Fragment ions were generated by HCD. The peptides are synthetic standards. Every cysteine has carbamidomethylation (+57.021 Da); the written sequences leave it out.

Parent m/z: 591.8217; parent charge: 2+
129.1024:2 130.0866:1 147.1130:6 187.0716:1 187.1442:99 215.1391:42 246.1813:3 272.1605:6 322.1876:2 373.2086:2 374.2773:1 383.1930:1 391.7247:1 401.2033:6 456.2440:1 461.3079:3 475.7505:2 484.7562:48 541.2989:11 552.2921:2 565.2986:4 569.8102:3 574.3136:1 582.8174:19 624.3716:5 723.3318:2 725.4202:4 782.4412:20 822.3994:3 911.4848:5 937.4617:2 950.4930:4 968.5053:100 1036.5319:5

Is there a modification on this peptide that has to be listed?
The answer is no.

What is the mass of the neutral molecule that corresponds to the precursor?
Evaluating 2 × (m/z − 1.00728) gives 1181.629 Da.

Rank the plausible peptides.
TIGEGTYSKVK (99%)

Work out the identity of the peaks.
147.1130  y(1)+
246.1813  y(2)+
374.2773  y(3)+
461.3079  y(4)+
624.3716  y(5)+
725.4202  y(6)+
782.4412  y(7)+
391.7247  y(7)++
911.4848  y(8)+
456.2440  y(8)++
968.5053  y(9)+
484.7562  y(9)++
541.2989  y(10)++
215.1391  b(2)+
272.1605  b(3)+
401.2033  b(4)+
937.4617  b(9)+
1036.5319  b(10)+
129.1024  y(1)-H2O+
130.0866  y(1)-NH3+
950.4930  y(9)-H2O+
475.7505  y(9)-H2O++
383.1930  b(4)-H2O+
187.1442  a(2)+
373.2086  a(4)+
582.8174  p-H2O++
187.0716  int GE